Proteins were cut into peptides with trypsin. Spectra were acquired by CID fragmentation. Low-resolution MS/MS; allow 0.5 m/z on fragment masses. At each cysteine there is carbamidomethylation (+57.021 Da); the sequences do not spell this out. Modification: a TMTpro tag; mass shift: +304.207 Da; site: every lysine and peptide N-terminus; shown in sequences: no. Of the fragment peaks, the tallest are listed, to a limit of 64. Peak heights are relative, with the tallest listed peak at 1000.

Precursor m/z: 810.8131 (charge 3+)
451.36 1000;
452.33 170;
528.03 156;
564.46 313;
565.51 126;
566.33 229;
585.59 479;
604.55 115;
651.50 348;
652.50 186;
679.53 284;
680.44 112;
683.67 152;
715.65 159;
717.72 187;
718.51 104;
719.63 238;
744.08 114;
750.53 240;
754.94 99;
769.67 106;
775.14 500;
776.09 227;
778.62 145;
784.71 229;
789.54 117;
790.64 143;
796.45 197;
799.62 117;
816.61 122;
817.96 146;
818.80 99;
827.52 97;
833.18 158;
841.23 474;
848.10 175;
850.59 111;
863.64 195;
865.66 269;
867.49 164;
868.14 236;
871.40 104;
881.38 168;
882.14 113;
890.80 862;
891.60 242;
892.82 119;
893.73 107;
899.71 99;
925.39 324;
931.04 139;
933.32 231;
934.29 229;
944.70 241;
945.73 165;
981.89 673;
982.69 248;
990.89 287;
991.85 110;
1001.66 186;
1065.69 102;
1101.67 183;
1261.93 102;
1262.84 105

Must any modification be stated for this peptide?
No.

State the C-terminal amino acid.
It is lysine (K).

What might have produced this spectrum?
LADISLHDPVSISVLDK [near certain]

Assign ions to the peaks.
y1 +K 451.36, y2 +D 566.33, y3 +L 679.53, y4 +V 778.62, y5 +S 865.66, y7 +SI 1065.69, y9 +PV 1261.93, b3 +LAD 604.55, b7(2+) 528.03, b8(2+) +D 585.59, b10(2+) +PV 683.67, b15(2+) 933.32, b16(2+) +D 990.89, b16-18(2+) 981.89, y1 M+1 452.33, y3 M+1 680.44